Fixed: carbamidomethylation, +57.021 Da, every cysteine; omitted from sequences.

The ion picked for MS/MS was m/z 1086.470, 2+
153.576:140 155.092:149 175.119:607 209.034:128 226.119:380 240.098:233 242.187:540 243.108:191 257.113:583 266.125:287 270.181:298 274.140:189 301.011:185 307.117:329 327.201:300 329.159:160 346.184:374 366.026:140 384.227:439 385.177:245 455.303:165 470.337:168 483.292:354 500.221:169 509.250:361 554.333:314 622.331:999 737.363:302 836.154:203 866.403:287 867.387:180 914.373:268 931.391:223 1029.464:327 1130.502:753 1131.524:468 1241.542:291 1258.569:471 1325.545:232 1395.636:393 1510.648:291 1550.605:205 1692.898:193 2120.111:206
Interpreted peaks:
y1+ 175.12
y3+ 346.18
y4+ 509.25
y5+ 622.33
y6+ 737.36
y7+ 866.40
y8+ 1029.46
y9+ 1130.50
y10+ 1258.57
y11+ 1395.64
y12+ 1510.65
b2+ 257.11
b3+ 385.18
b7+ 914.37
b12+ 1550.61
y3-NH3+ 329.16
y10-NH3+ 1241.54
internal-QN 243.11
internal-HQ 266.13
Proposed peptide: [Formyl]-VEQNYDHQTYEDLYGNR
Reliability: 0.80
Not ruled out: something else [0.20]
Precursor neutral mass: 2170.925 Da

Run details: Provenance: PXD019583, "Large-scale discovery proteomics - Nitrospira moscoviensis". Species: Nitrospira moscoviensis. Experimental condition: strain: M-1; genome: NZ_CP011801.1; material: cells; medium: NOB mineral salts medium with nitrite; setting: membrane bioreactor, steady state; extract: membrane protein fraction (DDM solubilised). The digest was prepared with trypsin. Instrument of acquisition: Q Exactive.